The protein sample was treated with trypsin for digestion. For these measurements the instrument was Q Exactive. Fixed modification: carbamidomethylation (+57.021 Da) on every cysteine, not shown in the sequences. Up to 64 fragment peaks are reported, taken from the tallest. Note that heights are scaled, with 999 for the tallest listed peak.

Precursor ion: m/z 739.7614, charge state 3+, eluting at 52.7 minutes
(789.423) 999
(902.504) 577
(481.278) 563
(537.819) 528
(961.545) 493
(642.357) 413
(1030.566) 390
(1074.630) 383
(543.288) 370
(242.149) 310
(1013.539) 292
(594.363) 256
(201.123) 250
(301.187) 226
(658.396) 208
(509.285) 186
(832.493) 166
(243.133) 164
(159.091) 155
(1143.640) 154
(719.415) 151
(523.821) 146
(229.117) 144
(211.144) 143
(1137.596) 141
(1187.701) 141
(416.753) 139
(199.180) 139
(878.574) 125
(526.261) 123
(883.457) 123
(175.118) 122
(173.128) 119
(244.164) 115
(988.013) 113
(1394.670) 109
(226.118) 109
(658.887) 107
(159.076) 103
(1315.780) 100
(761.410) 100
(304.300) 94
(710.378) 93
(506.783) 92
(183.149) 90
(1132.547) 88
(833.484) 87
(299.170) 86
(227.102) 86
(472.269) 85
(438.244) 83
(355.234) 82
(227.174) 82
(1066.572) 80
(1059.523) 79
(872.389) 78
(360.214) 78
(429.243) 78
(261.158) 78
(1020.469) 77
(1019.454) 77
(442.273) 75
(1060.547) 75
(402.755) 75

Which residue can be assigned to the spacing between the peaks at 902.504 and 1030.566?
Difference 128.062, in line with glutamine (Q) (residue mass 128.059).

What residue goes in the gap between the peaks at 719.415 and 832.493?
The residue mass of leucine or isoleucine (L/I) is 113.084, which matches the gap of 113.078.

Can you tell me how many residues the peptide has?
20 residues in total.

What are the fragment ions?
244.164: y2 +PK, 429.243: y4 +QG, 543.288: y5 +N, 642.357: y6 +V, 789.423: y7 +F, 902.504: y8 +I, 1030.566: y9 +Q, 1143.640: y10 +L, 301.187: b3 +KTA, 438.244: b4 +H, 509.285: b5 +A, 719.415: b7 +PL, 360.214: b7^2, 832.493: b8 +I, 416.753: b8^2, 961.545: b9 +E, 481.278: b9^2, 1074.630: b10 +L, 537.819: b10^2, 1187.701: b11 +L, 594.363: b11^2, 1315.780: b12 +Q, 658.396: b12^2, 526.261: y5-17, 1013.539: y9-17, 472.269: b9-18^2, 183.149: internal-PL-28, 199.180: internal-LI-28, 211.144: internal-PL, 227.174: internal-LI, 242.149: internal-LQ, 243.133: internal-IE, 261.158: internal-IF, 355.234: internal-LLQ

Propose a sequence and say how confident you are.
KTAHAPLIELLQIFVNQGPK
Estimated confidence: 99%
Lower-ranked matches: none

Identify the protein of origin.
Eukaryotic translation initiation factor 3 subunit M (TGGT1_217820, A0A125YQU9), residues 286 to 305.

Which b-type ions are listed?
b3, b4, b5, b7, b8, b9, b10, b11 and b12.